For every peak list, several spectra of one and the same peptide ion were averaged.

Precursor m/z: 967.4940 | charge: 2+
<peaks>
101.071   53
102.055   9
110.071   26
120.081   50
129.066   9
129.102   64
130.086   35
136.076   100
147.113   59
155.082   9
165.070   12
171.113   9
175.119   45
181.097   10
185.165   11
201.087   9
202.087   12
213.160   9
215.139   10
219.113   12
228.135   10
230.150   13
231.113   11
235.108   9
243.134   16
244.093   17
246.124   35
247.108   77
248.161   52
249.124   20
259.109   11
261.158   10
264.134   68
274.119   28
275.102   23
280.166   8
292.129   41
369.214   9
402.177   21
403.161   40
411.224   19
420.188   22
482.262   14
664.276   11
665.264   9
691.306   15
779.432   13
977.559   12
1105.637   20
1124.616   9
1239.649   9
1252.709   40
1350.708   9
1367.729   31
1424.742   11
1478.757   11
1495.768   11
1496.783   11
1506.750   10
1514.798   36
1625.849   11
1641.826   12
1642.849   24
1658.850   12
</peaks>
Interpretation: QYQFDFGLRPSIAYTK - 0.99
Mods: none | Molecular formula: C91H132N22O25 | Bond coverage: 10 of 15 | Order not fixed by the main ion series: Q1-Y2, G7-R9, P10-I12
What each peak is:
101.07	a1
120.08	F immonium
129.10	y1-H2O
130.09	y1-NH3
136.08	Y immonium
147.11	y1
171.11	internal GL
230.15	y2-H2O
235.11	internal AY
248.16	y2
264.13	a2
274.12	b2-H2O
275.10	b2-NH3
292.13	b2
369.21	internal PSIA
402.18	b3-H2O
403.16	b3-NH3
411.22	y3
420.19	b3
482.26	y4
664.28	b5-H2O
779.43	y7
1105.64	y10
1252.71	y11
1350.71	y12-NH3
1367.73	y12
1496.78	y13-H2O
1506.75	b13-NH3
1514.80	y13
1642.85	y14

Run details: Species sampled: Escherichia coli. Spectra were acquired by HCD fragmentation.